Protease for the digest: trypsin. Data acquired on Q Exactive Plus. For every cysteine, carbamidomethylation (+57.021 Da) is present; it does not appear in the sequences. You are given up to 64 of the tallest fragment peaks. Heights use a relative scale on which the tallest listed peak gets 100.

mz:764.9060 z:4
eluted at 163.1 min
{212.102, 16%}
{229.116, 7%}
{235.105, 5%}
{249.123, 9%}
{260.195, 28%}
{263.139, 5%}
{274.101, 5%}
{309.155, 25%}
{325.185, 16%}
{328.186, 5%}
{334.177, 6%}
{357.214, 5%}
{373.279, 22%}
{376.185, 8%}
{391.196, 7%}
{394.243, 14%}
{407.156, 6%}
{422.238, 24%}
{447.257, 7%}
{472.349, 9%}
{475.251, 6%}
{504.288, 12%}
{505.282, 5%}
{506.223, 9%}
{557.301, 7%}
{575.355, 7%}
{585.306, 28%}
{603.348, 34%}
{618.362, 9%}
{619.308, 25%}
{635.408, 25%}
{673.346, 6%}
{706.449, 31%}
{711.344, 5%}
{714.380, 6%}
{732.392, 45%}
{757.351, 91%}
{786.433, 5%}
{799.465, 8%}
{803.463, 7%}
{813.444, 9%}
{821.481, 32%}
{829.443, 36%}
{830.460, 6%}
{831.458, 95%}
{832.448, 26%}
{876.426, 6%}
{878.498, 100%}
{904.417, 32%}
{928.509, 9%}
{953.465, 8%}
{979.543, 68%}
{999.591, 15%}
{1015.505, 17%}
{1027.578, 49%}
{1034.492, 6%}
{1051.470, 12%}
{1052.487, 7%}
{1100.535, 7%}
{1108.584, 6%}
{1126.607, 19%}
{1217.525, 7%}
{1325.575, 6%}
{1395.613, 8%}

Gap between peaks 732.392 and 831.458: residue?
With a residue mass of 99.068, valine (V) matches the gap of 99.066.

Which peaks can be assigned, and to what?
260.20 y(2) +LK, 373.28 y(3) +I, 472.35 y(4) +V, 635.41 y(5) +Y, 706.45 y(6) +A, 821.48 y(7) +D, 878.50 y(8) +G, 979.54 y(9) +T, 1126.61 y(10) +F, 1015.51 y(18)++, 229.12 b(2) +VE, 357.21 b(3) +K, 504.29 b(4) +F, 619.31 b(5) +D, 732.39 b(6) +L, 831.46 b(7) +V, 928.51 b(8) +P, 1027.58 b(9) +V, 803.46 y(7)-H2O, 1108.58 y(10)-H2O, 714.38 b(6)-H2O, 813.44 b(7)-H2O, 505.28 b(9)-H2O++, 999.59 a(9), 212.10 internal-PN, 235.11 internal-AY, 249.12 internal-FT, 263.14 internal-YV, 274.10 internal-TGD, 309.16 internal-PPN, 325.19 internal-PNL, 328.19 internal-DLV, 334.18 internal-LYG, 376.19 internal-FDL, 391.20 internal-KFD, 407.16 internal-GDAY, 422.24 internal-PPNL, 447.26 internal-AYVI, 475.25 internal-FDLV, 585.31 internal-PPNLY, 618.36 internal-PVPPNL

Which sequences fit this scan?
* VEKFDLVPVPPNLYGDFFTGDAYVILK, 0.99

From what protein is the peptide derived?
Gelsolin (GSN, Q3SX14, Bos taurus), residues 22 to 48.

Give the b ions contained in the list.
b2, b3, b4, b5, b6, b7, b8 and b9.

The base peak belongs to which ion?
m/z 878.498 is y(8): the last 8 residues (GDAYVILK), charge 1+.

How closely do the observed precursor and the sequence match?
From the calculated m/z, 764.9059, an error of +0.1 ppm follows.